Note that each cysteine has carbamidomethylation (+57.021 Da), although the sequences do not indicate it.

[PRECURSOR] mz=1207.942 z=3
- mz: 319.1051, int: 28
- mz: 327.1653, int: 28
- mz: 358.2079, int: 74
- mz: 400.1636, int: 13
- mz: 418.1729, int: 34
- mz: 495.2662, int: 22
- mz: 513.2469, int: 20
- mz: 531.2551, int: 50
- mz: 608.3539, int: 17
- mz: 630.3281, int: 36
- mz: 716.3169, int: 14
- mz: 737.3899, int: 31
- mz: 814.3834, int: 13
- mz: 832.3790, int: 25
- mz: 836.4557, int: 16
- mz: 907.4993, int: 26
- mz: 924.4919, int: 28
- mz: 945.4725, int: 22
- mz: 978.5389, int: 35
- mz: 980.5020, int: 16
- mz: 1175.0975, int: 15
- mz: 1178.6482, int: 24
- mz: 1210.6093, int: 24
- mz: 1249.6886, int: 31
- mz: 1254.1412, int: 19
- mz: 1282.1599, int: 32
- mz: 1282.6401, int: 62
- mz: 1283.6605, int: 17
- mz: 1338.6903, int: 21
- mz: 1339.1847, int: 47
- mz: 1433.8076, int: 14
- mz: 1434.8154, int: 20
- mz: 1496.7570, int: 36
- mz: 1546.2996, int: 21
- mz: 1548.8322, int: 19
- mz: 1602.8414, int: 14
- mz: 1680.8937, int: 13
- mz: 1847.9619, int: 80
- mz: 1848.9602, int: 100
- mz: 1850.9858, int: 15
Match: SACVLVSDILGSATGDVQ[+0.9840]PAMDAIASLAAVELHPGGK (90%)
Modified residues: deamidation on Q18 | Chemical formula: C155H257N41O54S2 | Calculated mass: 3620.8066 Da | Intensity explained: 88% | Bond coverage: 22 of 36 | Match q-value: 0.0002 | Observed mass: 3620.804 Da
Peak annotations: 1848.9602 (y19 13C), 1847.9619 (y19), 358.2079 (y4), 1282.6401 (y27++), 531.2551 (b5), 1339.1847 (y28++), 1496.7570 (y31++), 630.3281 (b6), 978.5389 (y10), 418.1729 (b4), 1249.6886 (y13), 737.3899 (y7), 319.1051 (b3), 924.4919 (y19++), 907.4993 (y9), 832.3790 (b8), 1210.6093 (y25++), 1178.6482 (y12), 495.2662 (y5), 945.4725 (b9), 1546.2996 (y32++), 1434.8154 (y15 13C), 513.2469 (b5-H2O), 1548.8322 (y16), 1254.1412 (y26++), 608.3539 (y6), 836.4557 (y8), 980.5020 (y20-NH3++), 1175.0975 (y24++), 1602.8414 (y33++), 1433.8076 (y15), 400.1636 (b4-H2O), 814.3834 (b8-H2O)

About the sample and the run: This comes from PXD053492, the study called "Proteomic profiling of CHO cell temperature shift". Sample: Cricetulus griseus. Conditions of this sample: strain: CHO-K1 (monoclonal antibody producing); material: cells; medium: SFM-II; treatment: temperature shift to 31 °C. Proteins were proteolysed with trypsin. Instrument: Orbitrap Eclipse; fragmentation: HCD.